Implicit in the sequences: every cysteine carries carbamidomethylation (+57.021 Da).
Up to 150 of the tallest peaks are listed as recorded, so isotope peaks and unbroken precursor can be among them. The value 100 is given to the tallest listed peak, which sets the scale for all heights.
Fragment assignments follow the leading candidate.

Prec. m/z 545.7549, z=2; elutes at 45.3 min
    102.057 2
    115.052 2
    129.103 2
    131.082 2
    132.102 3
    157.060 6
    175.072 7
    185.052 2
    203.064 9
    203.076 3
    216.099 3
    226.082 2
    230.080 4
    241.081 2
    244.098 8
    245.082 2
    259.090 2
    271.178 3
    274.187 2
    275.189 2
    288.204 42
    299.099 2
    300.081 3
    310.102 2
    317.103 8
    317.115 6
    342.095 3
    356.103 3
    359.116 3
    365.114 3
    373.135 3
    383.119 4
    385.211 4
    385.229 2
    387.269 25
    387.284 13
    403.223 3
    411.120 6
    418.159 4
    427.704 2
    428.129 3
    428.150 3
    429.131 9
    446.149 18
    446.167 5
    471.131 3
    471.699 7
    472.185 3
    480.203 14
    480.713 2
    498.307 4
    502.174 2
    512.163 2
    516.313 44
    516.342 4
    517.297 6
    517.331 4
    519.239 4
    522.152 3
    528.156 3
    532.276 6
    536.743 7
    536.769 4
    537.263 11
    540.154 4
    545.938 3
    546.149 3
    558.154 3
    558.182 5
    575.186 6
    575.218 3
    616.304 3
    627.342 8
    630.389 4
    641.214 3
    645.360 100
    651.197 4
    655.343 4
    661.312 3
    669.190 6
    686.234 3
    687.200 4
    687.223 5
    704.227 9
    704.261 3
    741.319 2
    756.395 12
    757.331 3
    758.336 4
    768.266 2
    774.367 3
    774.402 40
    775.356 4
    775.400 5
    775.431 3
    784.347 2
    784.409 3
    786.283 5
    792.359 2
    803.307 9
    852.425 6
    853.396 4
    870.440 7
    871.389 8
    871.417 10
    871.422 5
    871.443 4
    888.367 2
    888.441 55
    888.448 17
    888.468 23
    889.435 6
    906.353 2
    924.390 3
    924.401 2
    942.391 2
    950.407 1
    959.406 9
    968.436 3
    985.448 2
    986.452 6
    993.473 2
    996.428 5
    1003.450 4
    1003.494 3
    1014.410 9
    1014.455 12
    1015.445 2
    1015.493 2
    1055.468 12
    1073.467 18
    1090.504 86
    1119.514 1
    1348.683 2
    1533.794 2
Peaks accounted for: 132.102 y1+ +I, 288.204 y2+ +R, 387.269 y3+ +V, 516.313 y4+ +E, 645.360 y5+ +E, 774.402 y6+ +E, 888.441 y7+ +N, 1003.450 y8+ +D, 203.064 b2+ +SD, 317.115 b3+ +N, 446.149 b4+ +E, 575.186 b5+ +E, 704.227 b6+ +E, 803.307 b7+ +V, 959.406 b8+ +R, 480.203 b8++, 271.178 y2-NH3+, 498.307 y4-H2O+, 627.342 y5-H2O+, 756.395 y6-H2O+, 870.440 y7-H2O+, 871.417 y7-NH3+, 985.448 y8-H2O+, 986.452 y8-NH3+, 185.052 b2-H2O+, 299.099 b3-H2O+, 300.081 b3-NH3+, 428.150 b4-H2O+, 429.131 b4-NH3+, 686.234 b6-H2O+, 687.200 b6-NH3+, 786.283 b7-NH3+, 942.391 b8-NH3+, 471.699 b8-NH3++, 175.072 a2+, 418.159 a4+, 536.743 precursor-H2O++, 1090.504 precursor+, 241.081 EE-H2O internal, 259.090 EE internal, 359.116 DNE internal, 373.135 NEE internal, 502.174 NEEE internal, 775.400 y6+ 13C
Interpretation: SDNEEEVRI (prob. 0.99)
Modifications: none
Precursor error: +1.3 ppm
Share of listed intensity explained: 61%
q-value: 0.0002
Protein's organism: Fasciola hepatica
Measured neutral mass: 1089.495 Da

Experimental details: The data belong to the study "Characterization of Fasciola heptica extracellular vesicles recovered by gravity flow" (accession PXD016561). Sample source (organism): Fasciola hepatica. Experimental condition: material: extracellular vesicles from excretory-secretory products; time: adult stage, 5 h culture; extract: gravity flow dialysis isolation. The proteins were cleaved with trypsin.